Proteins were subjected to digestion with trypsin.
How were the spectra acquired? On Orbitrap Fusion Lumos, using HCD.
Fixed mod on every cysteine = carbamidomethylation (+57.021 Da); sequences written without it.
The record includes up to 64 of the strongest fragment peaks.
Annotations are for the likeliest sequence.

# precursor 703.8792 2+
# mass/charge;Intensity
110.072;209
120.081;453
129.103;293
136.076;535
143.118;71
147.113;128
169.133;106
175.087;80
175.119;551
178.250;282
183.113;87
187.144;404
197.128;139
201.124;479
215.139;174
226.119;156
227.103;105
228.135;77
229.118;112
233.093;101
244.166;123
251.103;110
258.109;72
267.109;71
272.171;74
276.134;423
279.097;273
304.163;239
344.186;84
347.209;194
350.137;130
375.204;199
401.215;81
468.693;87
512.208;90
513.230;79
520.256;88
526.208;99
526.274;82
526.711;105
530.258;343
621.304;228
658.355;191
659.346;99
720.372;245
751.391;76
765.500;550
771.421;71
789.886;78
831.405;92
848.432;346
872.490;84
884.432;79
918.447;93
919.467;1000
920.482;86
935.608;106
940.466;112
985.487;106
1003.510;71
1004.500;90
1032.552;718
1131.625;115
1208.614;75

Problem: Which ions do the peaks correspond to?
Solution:
  175.12 y1 +R
  520.26 y4 +VMD
  621.30 y5 +T
  720.37 y6 +V
  848.43 y7 +Q
  919.47 y8 +A
  1032.55 y9 +I
  1131.63 y10 +V
  276.13 b3 +AGF
  375.20 b4 +V
  831.41 y7-NH3
  347.21 a4
  304.16 internal GFV
  120.08 imm. F

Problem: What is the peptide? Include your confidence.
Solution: AGFVIAQVTVMDR
How sure: 99%
Competing matches: none

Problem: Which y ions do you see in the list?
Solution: y1, y4, y5, y6, y7, y8, y9 and y10.